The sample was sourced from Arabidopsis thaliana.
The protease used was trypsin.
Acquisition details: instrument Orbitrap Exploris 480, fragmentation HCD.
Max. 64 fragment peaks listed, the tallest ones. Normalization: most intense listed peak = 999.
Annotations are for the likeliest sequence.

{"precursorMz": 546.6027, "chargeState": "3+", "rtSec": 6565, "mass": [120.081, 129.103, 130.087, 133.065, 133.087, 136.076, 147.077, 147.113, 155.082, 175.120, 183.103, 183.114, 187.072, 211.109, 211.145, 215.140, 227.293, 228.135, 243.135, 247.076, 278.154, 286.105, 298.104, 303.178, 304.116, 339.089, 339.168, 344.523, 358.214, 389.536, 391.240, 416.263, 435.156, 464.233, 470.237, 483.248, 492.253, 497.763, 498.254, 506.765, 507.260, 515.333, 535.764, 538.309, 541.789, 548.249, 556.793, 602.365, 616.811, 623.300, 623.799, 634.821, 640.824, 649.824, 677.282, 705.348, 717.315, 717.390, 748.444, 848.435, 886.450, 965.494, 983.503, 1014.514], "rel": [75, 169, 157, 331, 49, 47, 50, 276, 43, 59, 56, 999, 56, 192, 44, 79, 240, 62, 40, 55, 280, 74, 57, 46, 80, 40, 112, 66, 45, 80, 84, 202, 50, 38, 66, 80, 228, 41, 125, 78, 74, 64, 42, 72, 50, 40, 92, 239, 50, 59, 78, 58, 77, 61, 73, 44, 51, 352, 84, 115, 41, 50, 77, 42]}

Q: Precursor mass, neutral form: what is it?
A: Result 1636.786 Da; calc: (m/z − 1.00728) × 3.

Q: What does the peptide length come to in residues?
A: A total of 14 residues.

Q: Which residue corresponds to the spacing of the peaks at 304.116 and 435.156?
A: Spacing 131.040 -> methionine (M), residue mass 131.040.

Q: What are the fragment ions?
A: {"175.120": "y1 +R", "303.178": "y2 +Q", "416.263": "y3 +I", "515.333": "y4 +V", "602.365": "y5 +S", "717.390": "y6 +D", "848.435": "y7 +M", "304.116": "b3 +SSE", "435.156": "b4 +M", "677.282": "b6 +IE", "286.105": "b3-18", "147.077": "a2"}

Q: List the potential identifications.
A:
1. SSEMIEIMDSVIQR - 0.99

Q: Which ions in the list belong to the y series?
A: y1, y2, y3, y4, y5, y6 and y7.

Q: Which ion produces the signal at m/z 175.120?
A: The ion observed at m/z 175.120 is y1. It represents the last residue (R), charge 1+.

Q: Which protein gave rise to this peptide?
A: COP9 signalosome complex subunit 3 (CSN3, Q8W575), residues 369 to 382; number of other genes with the same peptide: 1.

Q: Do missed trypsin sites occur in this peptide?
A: No, none.